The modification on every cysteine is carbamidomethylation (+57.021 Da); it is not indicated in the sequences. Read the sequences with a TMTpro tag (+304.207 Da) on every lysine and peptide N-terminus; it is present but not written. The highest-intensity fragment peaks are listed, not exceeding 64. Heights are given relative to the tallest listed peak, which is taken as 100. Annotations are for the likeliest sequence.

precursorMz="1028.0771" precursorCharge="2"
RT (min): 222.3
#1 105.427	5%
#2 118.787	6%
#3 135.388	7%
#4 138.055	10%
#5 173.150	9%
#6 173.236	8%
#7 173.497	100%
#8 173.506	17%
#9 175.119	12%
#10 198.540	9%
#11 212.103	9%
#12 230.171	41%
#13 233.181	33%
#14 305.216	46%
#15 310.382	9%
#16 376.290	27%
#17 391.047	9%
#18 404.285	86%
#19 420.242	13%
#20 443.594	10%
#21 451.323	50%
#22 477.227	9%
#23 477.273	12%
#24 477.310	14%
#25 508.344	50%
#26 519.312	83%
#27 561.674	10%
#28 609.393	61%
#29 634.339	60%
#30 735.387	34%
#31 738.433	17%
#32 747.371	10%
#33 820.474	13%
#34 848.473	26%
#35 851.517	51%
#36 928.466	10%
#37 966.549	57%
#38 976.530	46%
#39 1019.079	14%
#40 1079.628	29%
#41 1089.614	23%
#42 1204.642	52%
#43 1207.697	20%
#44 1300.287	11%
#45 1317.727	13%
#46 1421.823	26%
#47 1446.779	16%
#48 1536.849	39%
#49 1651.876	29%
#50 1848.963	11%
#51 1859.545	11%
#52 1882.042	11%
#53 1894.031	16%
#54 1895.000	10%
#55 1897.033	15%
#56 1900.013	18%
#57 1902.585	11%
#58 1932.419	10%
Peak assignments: 305.216 -> whole tag; 376.290 -> a1; 404.285 -> b1; 451.323 -> y1; 508.344 -> y2; 519.312 -> b2; 609.393 -> y3; 634.339 -> b3; 735.387 -> b4; 738.433 -> y4; 820.474 -> a5; 848.473 -> b5; 851.517 -> y5; 966.549 -> y6; 976.530 -> b6; 1019.079 -> p-H2O^2; 1079.628 -> y7; 1089.614 -> b7; 1204.642 -> b8; 1207.697 -> y8; 1317.727 -> b9; 1421.823 -> y10; 1446.779 -> b10; 1536.849 -> y11; 1651.876 -> y12
Possible sequences: {"VN(deam)DTIQIDLETGK": "99%"}
Calculated mass: 2054.1392 Da | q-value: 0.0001 | Protein: Small ribosomal subunit protein eS4 (Rps4x, P62702) | Position in protein: 156-168 | Observed mass: 2054.140 Da

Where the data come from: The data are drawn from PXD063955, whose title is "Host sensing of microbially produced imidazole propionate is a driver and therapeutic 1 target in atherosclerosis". The material is from Mus musculus. Proteins were cut into peptides with trypsin. The instrument in this experiment was Orbitrap Fusion; ions were fragmented by HCD.